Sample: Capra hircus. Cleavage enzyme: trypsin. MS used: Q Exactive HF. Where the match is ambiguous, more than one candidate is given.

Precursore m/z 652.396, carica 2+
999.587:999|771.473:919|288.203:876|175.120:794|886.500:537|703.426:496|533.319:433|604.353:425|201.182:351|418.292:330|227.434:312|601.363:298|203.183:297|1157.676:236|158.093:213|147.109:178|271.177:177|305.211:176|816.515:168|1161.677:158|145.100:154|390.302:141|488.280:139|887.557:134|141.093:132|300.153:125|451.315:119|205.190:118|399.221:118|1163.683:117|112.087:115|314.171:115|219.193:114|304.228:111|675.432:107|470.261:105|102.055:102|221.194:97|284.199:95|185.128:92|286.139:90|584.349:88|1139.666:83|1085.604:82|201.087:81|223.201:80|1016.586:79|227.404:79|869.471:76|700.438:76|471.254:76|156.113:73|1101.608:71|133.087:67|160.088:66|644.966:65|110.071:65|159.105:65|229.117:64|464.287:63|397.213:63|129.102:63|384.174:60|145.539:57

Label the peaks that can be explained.
771.473 = y7, 288.203 = y2, 175.120 = y1, 886.500 = y8, 703.426 = b4, 533.319 = b2, 604.353 = b3, 418.292 = b1, 601.363 = y5, 158.093 = y1-NH3, 271.177 = y2-NH3, 305.211 = tag ion, 816.515 = b5, 390.302 = a1, 488.280 = y4, 887.557 = b6, 399.221 = int. DAVL, 112.087 = Imm-R-NH3, 314.171 = int. LAE, 675.432 = a4, 102.055 = Imm-E, 185.128 = int. LA, 286.139 = int. DAV, 584.349 = y5-NH3, 201.087 = int. AE, 1016.586 = b7, 869.471 = y8-NH3, 700.438 = y6, 471.254 = y4-NH3

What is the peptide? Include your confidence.
[iTRAQ8plex]-LDAVLAELR
Estimated probability: 0.99

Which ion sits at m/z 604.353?
The peak at m/z 604.353 belongs to b3, i.e. the first 3 residues (LDA), charge 1+.

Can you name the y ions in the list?
y1, y2, y4, y5, y6, y7 and y8.

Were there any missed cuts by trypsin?
None were missed.